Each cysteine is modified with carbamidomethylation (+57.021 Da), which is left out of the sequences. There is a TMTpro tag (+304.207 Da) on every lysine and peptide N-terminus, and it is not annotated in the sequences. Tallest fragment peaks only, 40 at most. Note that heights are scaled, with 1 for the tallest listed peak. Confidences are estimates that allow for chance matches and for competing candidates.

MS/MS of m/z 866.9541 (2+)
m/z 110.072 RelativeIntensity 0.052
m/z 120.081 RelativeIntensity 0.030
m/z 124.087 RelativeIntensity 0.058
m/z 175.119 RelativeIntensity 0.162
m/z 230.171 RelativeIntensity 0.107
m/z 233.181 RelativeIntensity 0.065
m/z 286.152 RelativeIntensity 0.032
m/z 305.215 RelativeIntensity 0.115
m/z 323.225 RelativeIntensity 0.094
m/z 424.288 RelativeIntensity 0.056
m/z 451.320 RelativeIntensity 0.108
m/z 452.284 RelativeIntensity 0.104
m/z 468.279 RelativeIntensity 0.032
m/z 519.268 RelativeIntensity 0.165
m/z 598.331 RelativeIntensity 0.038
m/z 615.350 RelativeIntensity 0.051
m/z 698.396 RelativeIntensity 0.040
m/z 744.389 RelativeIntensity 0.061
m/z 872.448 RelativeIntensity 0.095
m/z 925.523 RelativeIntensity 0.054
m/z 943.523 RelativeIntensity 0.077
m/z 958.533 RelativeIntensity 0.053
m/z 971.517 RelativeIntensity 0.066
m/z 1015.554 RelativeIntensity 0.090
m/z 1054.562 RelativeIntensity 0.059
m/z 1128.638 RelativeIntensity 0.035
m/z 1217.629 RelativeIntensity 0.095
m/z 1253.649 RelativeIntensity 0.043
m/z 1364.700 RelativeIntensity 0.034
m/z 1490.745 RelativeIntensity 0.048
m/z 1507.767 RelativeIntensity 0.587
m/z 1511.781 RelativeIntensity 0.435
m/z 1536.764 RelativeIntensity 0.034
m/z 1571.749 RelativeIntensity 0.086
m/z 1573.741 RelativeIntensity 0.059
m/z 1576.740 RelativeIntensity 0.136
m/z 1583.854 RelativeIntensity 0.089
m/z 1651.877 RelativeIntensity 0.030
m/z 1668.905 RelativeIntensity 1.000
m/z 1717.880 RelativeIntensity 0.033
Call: FYEQVM[+15.9949]QAIQR (very high)
PTMs: oxidation on M6; Molecular formula: C71[13C]7H122N18[15N]2O22S; Calculated monoisotopic mass: 1731.8939 Da; Error: -0.1 ppm; Explained intensity: 26%; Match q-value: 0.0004; Protein match: Protein pelota homolog (PELO, A0A9F2W9Q7); Precursor neutral mass: 1731.894 Da; Stretches of unproven order: M6-Q10
Annotation: {"F immonium": 120.081, "y1": 175.119, "y2-NH3": 286.152, "whole tag": 305.215, "a1": 424.288, "b1": 452.284, "y5-NH3": 598.331, "b2": 615.350, "y6-CH4SO": 698.396, "b3": 744.389, "b4": 872.448, "y8-CH4SO": 925.523, "a5": 943.523, "b5": 971.517, "y9-CH4SO": 1054.562, "y10-CH4SO": 1217.629, "b8-CH4SO": 1253.649}

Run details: The sample comes from Python bivittatus. Protein digestion was performed with trypsin. The mass spectrometer was Q Exactive HF-X. Note that fragments of known charge are reported as if singly charged.